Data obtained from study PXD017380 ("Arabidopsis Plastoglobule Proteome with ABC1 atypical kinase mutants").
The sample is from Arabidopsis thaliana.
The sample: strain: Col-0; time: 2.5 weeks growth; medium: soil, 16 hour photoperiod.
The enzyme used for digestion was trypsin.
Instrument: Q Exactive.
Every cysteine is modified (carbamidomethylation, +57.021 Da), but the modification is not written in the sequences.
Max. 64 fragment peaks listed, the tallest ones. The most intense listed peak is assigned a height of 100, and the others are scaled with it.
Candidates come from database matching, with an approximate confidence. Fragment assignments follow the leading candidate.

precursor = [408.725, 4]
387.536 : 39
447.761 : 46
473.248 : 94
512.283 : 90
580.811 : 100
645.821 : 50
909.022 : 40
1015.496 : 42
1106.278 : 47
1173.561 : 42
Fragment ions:
- 447.76: y7^2
- 512.28: y8^2
- 580.81: y9^2
- 387.54: y9^3
- 473.25: y11^3
Best hit: TLKEHEYIGMVRR
Posterior probability: 90%
Mods: none; Elemental formula: C71H118N22O20S; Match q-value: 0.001; From protein: Geranylgeranyl diphosphate reductase, chloroplastic (CHLP, Q9CA67); Protein positions: 135-147; Taxon: Arabidopsis thaliana; Observed mass: 1630.871 Da; Residues the ladder does not order: T1-L2, K3-E4, Y7-R13